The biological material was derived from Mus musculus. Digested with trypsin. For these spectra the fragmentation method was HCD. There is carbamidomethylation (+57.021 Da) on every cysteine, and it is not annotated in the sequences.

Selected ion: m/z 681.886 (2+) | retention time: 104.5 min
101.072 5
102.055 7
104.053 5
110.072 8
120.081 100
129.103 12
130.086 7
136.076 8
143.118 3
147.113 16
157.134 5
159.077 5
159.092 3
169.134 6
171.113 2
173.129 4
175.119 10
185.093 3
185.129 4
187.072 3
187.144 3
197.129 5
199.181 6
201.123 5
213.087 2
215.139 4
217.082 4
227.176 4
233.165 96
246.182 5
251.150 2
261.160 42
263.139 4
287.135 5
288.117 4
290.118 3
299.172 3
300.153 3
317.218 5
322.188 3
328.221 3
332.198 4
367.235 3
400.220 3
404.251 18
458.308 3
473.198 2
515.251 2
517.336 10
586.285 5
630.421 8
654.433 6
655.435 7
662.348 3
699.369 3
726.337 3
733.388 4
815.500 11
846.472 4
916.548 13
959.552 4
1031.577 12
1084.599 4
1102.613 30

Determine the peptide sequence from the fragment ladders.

Precursor neutral mass is 1361.757 Da (m/z 681.886, charge state 2+).

y series, reading in from the C-terminus, initial value water plus a proton (19.018):
y1 147.113: +128.095 = K
y2 246.182: +99.069 = V
y3 317.218: +71.036 = A
y4 404.251: +87.033 = S
y5 517.336: +113.085 = L/I
y6 630.421: +113.085 = L/I
y8 815.500: +185.079 = a gap, perhaps A + N, or G + Q
y9 916.548: +101.048 = T
y10 1031.577: +115.029 = D
y11 1102.613: +71.036 = A
From the final y ion to the full peptide (MH+): 260.15 = a gap, perhaps F + L/I

Beginning at a proton (1.007), read the b ions from the N-terminus:
b2 261.160: +260.153 = a gap, perhaps F + L/I
b3 332.198: +71.038 = A

Putting the steps together: (260.153 Da)ADT(185.079 Da)LLSAVK. This is not a full sequence. Each L may be isoleucine.

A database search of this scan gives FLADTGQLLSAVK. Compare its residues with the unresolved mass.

260.153 = FL (calculated 260.152)
185.079 = GQ (calculated 185.080)
Peptide mass: 1361.755 Da (calculated).

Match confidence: 0.99
Fragment ions:
147.113	y1
246.182	y2
317.218	y3
404.251	y4
517.336	y5
630.421	y6
815.500	y8
916.548	y9
1031.577	y10
1102.613	y11
261.160	b2
332.198	b3
129.103	y1-H2O
130.086	y1-NH3
1084.599	y11-H2O
233.165	a2
143.118	internal AV-CO
157.134	internal LA-CO
159.077	internal TG
171.113	internal AV
173.129	internal LS-CO
185.129	internal LA
187.072	internal AD
199.181	internal LL-CO
201.123	internal LS
217.082	internal DT
227.176	internal LL
287.135	internal TGQ
288.117	internal ADT
299.172	internal GQL
300.153	internal LAD
400.220	internal TGQL
101.072	imm. Q
120.081	imm. F